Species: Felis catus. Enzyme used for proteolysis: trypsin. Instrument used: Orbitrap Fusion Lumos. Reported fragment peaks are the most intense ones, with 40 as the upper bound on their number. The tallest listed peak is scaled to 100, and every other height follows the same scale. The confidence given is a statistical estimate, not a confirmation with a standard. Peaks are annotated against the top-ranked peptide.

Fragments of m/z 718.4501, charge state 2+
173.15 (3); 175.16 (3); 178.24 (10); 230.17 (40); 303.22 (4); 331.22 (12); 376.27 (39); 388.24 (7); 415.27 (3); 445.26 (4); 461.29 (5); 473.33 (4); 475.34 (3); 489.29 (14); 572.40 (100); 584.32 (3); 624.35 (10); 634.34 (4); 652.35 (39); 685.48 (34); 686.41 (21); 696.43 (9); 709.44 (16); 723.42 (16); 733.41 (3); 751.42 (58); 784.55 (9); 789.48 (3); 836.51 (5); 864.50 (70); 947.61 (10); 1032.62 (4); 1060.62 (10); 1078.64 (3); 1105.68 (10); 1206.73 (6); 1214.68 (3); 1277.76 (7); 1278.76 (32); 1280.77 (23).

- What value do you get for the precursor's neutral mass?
  The m/z less the proton mass (1.00728), all multiplied by 2, is 1434.886 Da.

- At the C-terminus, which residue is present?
  Lysine, symbol K.

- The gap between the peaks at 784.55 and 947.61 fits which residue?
  A residue mass of 163.06, that of tyrosine (Y), matches the observed gap of 163.06.

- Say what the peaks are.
  376.27 [y1 +K[+229.1629]], 475.34 [y2 +V], 572.40 [y3 +P], 685.48 [y4 +L], 784.55 [y5 +V], 947.61 [y6 +Y], 1105.68 [y8 +GT], 331.22 [b1 +[+229.1629]-T], 388.24 [b2 +G], 489.29 [b3 +T], 652.35 [b4 +Y], 751.42 [b5 +V], 864.50 [b6 +L], 1060.62 [b8 +PV], 634.34 [b4-H2O], 733.41 [b5-H2O], 303.22 [a1], 461.29 [a3], 624.35 [a4], 723.42 [a5], 836.51 [a6], 1032.62 [a8], 709.44 [parent-H2O++], 230.17 [intact tag]

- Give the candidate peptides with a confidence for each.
  [+229.1629]-TGTYVLPVK[+229.1629]
ID confidence: secure

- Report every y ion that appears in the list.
  y1, y2, y3, y4, y5, y6 and y8.

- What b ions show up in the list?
  b1, b2, b3, b4, b5, b6 and b8.

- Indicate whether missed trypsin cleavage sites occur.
  No missed cleavages.